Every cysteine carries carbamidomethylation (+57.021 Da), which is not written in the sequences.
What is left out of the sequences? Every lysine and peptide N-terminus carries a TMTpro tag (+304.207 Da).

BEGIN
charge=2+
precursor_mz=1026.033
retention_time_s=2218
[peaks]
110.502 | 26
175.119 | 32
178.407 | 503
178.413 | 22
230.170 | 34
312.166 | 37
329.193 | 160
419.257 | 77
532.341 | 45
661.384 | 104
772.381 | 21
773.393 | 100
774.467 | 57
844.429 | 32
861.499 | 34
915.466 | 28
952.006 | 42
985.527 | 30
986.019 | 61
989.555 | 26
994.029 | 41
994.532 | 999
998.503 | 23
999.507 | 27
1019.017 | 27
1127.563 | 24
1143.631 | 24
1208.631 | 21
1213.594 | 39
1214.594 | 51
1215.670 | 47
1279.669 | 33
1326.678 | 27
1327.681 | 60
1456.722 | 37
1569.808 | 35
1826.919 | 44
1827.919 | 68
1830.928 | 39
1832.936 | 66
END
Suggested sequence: NLELSQM(ox)AAPAFEPGR
Posterior probability: 99%
PTMs: oxidation on M7; Calculated mass: 2050.0478 Da; Explained intensity: 30%; Protein match: Exosome complex component RRP45 (EXOSC9, Q06265); Location: 79-94; Species: Homo sapiens; Observed mass: 2050.051 Da; Order not fixed by the main ion series: P10-E13, P14-G15
Matched peaks: 175.119 y1 | 312.166 y3-NH3 | 329.193 y3 | 419.257 b1 | 532.341 b2 | 661.384 b3 | 773.393 y7 | 774.467 b4 | 844.429 y8 | 861.499 b5 | 915.466 y9 | 989.555 b6 | 994.029 precursor-CH4SO++ | 998.503 y10-CH4SO | 999.507 y10-CH4SO isotope | 1143.631 b8-CH4SO | 1213.594 y12-CH4SO | 1214.594 y12-CH4SO isotope | 1326.678 y13-CH4SO

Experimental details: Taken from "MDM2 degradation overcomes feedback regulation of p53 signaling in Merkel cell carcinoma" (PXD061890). The sample was taken from Homo sapiens. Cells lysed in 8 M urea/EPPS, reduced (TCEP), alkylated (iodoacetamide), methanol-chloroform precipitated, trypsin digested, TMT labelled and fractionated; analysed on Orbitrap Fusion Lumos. Enzyme: trypsin. Spectra were recorded on Orbitrap Fusion Lumos using HCD fragmentation.